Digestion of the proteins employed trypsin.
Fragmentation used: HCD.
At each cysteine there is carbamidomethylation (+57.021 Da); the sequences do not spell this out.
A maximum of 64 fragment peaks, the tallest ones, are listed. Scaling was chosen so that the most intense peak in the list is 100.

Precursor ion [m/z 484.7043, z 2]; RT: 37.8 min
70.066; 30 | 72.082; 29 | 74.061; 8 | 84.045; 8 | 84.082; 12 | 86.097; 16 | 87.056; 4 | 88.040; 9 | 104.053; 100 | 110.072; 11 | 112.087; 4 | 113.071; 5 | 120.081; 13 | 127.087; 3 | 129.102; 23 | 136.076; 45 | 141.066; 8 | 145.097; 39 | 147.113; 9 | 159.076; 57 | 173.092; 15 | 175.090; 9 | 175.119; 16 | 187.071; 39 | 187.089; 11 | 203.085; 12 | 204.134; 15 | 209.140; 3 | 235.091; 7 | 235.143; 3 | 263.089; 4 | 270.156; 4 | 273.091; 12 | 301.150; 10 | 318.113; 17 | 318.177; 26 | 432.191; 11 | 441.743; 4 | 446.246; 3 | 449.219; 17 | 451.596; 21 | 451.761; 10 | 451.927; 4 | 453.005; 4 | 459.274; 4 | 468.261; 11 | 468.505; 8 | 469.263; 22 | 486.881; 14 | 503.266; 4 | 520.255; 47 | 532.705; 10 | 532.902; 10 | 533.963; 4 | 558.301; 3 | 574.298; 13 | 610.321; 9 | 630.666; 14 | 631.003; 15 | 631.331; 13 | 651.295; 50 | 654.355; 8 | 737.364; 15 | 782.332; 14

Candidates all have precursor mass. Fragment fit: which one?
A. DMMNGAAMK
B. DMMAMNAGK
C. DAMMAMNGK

C, sequence DAMMAMNGK.

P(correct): 99%
Fragment ions: Imm-K-NH3 at 84.082 | Imm-N at 87.056 | a1 at 88.040 | Imm-M at 104.053 | y1-H2O at 129.102 | y1 at 147.113 | a2 at 159.076 | int(AM-CO) at 175.090 | b2 at 187.071 | int(AM) at 203.085 | y2 at 204.134 | int(MM-CO) at 235.091 | int(MM) at 263.089 | y3-NH3 at 301.150 | b3 at 318.113 | y3 at 318.177 | y4-NH3 at 432.191 | y4 at 449.219 | y5 at 520.255 | y6 at 651.295 | y7 at 782.332